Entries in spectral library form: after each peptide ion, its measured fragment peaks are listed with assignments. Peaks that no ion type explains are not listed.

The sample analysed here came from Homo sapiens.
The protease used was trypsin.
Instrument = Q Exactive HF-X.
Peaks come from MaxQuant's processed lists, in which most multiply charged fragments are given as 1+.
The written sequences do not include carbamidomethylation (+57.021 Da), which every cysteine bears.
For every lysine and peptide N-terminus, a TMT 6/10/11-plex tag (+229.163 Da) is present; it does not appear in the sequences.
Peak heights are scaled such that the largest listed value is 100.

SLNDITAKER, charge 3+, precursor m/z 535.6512
- 112.087 7 "Imm-R-NH3"
- 175.119 48 "y1"
- 230.171 69 "whole tag"
- 289.208 5 "a1"
- 317.203 19 "b1"
- 430.287 14 "b2"
- 473.799 28 "y6++"
- 530.350 6 "internal-TAK"
- 544.331 18 "b3"
- 659.358 100 "b4"
- 732.458 11 "y4"
- 772.440 8 "b5"
- 816.480 5 "y5-NH3"
- 833.507 16 "y5"
- 1061.613 8 "y7"
- 1175.661 6 "y8"
Reliability: 0.99

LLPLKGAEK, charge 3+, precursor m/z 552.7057
- 230.171 100 "whole tag"
- 315.260 26 "a1"
- 343.255 68 "b1"
- 376.277 18 "y1"
- 428.345 10 "a2"
- 456.340 47 "b2"
- 505.319 7 "y2"
- 568.403 5 "internal-PLK"
- 576.358 6 "y3"
- 633.379 26 "y4"
- 825.505 4 "internal-PLKGAE"
- 990.637 14 "y5"
- 1023.737 8 "b5"
- 1103.723 9 "y6"
- 1151.795 4 "b7"
- 1200.775 95 "y7"
- 1280.838 4 "b8"
- 1313.860 35 "y8"
Reliability: 0.99

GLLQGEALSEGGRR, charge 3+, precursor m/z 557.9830
- 101.071 8 "Imm-Q"
- 102.055 10 "Imm-E"
- 112.087 5 "Imm-R-NH3"
- 158.093 4 "y1-NH3"
- 175.120 22 "y1"
- 223.136 5 "y4++"
- 230.171 100 "whole tag"
- 287.193 4 "b1"
- 372.282 5 "a2"
- 400.277 18 "b2"
- 428.237 4 "y4-NH3"
- 445.265 3 "y4"
- 513.362 20 "b3"
- 641.421 14 "b4"
- 644.313 9 "y6-NH3"
- 661.339 9 "y6"
- 698.442 16 "b5"
- 774.425 6 "y7"
- 799.490 4 "a6"
- 827.486 7 "b6"
- 828.488 7 "b6 13C"
Reliability: 0.99

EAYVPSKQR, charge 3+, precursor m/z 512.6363
- 112.087 4 "Imm-R-NH3"
- 136.076 20 "Imm-Y"
- 158.093 4 "y1-NH3"
- 175.119 27 "y1"
- 230.171 48 "whole tag"
- 331.219 5 "a1"
- 359.214 8 "b1"
- 430.251 23 "b2"
- 565.320 7 "a3"
- 593.315 32 "b3"
- 692.384 14 "b4"
- 827.496 15 "y5-NH3"
- 844.522 29 "y5"
- 943.591 5 "y6"
- 1106.656 4 "y7"
- 1177.691 10 "y8"
- 1233.728 4 "b7"
- 1535.898 100 "p"
Reliability: 0.99